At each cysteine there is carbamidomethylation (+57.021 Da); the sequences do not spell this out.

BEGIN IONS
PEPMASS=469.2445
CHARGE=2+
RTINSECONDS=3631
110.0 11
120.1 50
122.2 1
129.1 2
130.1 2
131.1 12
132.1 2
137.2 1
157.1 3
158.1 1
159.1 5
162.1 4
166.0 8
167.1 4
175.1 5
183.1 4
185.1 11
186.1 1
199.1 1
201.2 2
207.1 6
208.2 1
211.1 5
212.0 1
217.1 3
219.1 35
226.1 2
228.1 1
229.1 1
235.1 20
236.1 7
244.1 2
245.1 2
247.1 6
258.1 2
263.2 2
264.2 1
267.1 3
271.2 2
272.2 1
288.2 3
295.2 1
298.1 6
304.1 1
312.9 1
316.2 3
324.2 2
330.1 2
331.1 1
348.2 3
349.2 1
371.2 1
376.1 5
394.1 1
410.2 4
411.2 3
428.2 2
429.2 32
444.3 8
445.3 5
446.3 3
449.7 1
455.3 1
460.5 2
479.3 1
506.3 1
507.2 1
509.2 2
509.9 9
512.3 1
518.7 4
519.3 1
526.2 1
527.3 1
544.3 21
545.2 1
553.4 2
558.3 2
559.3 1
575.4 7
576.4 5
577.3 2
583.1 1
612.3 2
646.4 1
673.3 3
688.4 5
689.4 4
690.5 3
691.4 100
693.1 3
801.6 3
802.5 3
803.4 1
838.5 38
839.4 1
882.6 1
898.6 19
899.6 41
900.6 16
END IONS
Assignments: {"immonium F": 120.1, "y1": 185.1, "a2": 219.1, "b2": 247.1, "y2-H2O": 298.1, "y2": 316.2, "y3": 429.2, "y4": 544.3, "y4 M+1": 545.2, "y5-H2O": 673.3, "y5": 691.4, "y6": 838.5, "y6 M+1": 839.4}
Sequence: VFFDLMR(+10.01) - 99%
Modified residues: a heavy SILAC label on R7
Chemical formula: C38[13C]6H66N6[15N]4O10S
Monoisotopic mass: 936.4767 Da
Share of listed intensity explained: 48%
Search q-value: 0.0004
Observed mass: 936.474 Da

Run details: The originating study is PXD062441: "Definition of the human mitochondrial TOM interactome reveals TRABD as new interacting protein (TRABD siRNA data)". Taxonomy: Homo sapiens. Recorded for this sample: strain: HEK293 Flp-In T-REx; material: whole cell lysate; medium: SILAC DMEM high glucose with 10% dialyzed FBS; time: 72 h after siRNA transfection; silac mix: TRABD siRNA versus non-targeting siRNA. Digestion of the proteins employed trypsin. Recorded with HCD fragmentation (instrument: Orbitrap Ascend). Expect fragment mass errors of up to 0.5 m/z.